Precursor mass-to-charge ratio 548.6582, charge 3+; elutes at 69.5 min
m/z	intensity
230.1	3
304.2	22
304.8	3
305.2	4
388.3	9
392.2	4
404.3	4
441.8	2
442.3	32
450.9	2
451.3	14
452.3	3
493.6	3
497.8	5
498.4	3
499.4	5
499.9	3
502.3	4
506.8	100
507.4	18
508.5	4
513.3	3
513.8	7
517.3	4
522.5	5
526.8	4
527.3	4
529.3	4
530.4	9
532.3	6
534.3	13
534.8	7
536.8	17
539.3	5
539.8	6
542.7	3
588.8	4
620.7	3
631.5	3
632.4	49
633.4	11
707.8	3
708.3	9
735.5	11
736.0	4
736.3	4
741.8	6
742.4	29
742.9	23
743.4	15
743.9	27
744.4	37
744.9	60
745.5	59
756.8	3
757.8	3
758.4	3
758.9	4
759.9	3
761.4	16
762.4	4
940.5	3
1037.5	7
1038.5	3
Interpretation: (tmtpro)-VLDEFEK(tmtpro)R [0.99]
PTMs: a TMTpro tag on the N-terminus and a TMTpro tag on K7 | Calculated monoisotopic mass: 1642.9540 Da | Share of listed intensity explained: 36% | Bond coverage: 6 of 7 | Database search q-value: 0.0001 | Source protein: Alpha-glucosides-binding periplasmic protein AglE (KY5_3136, A0A291Q9P4) | Location: 85-92 | Protein's organism: Streptomyces formicae | Measured neutral mass: 1642.953 Da | Order not shown by the fragments: F5-E6
Labelled peaks: y2++ = 304.2; y4++ = 442.3; y5++ = 506.8; b1+ = 404.3; b2+ = 517.3; b3+ = 632.4; b4+ = 761.4; b6+ = 1037.5; b7++ = 735.5; b2-H2O+ = 499.4; b3+ M+1 = 633.4; b4+ M+1 = 762.4; b6+ M+1 = 1038.5

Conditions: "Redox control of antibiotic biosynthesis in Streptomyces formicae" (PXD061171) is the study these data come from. Taxon: Streptomyces formicae. Sample conditions: material: whole-cell biomass; medium: SFM agar; time: 5 days growth. Protease used: trypsin. Instrument and fragmentation method: Orbitrap Eclipse, CID. Fragment tolerance: 0.5 m/z.